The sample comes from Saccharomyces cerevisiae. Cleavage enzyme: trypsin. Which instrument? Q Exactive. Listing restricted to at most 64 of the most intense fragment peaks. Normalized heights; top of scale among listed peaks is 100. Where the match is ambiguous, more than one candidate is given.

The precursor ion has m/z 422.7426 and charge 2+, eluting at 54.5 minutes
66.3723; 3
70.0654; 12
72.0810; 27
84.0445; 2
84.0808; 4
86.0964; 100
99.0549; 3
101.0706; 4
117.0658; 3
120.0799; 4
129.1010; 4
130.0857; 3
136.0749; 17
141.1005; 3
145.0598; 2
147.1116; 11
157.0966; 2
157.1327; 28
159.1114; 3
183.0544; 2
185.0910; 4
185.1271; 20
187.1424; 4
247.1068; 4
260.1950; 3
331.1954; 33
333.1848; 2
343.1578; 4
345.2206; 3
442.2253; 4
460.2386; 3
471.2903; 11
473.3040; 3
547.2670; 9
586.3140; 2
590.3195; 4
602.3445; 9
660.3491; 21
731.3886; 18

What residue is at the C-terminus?
Lysine, written K.

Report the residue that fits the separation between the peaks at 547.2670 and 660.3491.
The distance between the peaks is 113.0821, which fits the residue mass of leucine or isoleucine (L/I), 113.0841.

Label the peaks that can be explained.
y1 +K (147.1116) | y3 +PS (331.1954) | y4 +E (460.2386) | y5 +S (547.2670) | y6 +L (660.3491) | y7 +A (731.3886) | b2 +LA (185.1271) | y1-18 (129.1010) | y1-17 (130.0857) | y4-18 (442.2253) | a2 (157.1327) | int. PS-28 (157.0966) | int. PS (185.0910) | P immonium (70.0654) | E-18 immonium (84.0445) | K-17 immonium (84.0808) | L/I immonium (86.0964)

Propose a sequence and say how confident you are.
LALSEPSK (99%)

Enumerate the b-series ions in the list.
b2.

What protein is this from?
Glutathione synthetase GSH2 (GSH2, Q08220), residues 371 to 378.

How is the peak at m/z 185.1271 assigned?
Identity of m/z 185.1271: b2 - the first 2 residues (LA), charge 1+.

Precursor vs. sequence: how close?
With a calculated m/z of 422.7424, the error comes to +0.5 ppm.